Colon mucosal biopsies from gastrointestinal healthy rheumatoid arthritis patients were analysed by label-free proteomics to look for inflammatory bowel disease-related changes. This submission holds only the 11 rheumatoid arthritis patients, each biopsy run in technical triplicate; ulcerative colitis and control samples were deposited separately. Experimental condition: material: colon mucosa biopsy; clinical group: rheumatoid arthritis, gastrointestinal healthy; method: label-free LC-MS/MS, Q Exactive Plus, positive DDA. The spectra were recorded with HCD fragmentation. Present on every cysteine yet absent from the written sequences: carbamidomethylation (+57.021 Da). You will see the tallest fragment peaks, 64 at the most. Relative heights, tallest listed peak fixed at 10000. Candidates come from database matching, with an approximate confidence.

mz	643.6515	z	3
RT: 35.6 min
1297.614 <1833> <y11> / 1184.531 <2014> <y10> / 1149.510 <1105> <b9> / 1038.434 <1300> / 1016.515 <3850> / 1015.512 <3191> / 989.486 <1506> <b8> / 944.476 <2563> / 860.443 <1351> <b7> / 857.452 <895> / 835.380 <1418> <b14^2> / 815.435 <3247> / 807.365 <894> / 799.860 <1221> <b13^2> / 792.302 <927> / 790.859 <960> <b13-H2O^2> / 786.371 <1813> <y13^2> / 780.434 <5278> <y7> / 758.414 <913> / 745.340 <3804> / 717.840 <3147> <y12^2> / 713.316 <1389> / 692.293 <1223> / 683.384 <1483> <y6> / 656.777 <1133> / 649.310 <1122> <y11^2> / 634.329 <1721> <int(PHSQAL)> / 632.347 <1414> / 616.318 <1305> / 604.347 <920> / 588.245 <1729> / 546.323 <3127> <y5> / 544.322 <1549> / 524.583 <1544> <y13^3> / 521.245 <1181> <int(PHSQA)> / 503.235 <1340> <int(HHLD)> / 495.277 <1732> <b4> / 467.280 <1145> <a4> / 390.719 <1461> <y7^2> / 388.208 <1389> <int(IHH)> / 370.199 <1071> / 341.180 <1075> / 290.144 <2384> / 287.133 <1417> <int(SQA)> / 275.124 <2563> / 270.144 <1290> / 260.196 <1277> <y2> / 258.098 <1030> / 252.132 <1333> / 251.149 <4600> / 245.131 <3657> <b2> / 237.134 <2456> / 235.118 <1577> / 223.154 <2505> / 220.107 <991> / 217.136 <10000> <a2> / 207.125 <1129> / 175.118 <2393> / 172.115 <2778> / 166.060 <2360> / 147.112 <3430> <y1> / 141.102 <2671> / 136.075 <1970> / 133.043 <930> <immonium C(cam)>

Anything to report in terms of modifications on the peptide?
No, none.

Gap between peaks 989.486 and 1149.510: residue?
The residue mass of cysteine (C) with carbamidomethylation is 160.031, which matches the gap of 160.024.

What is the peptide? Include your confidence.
{"MIIHHLDECPHSQALK": 0.99}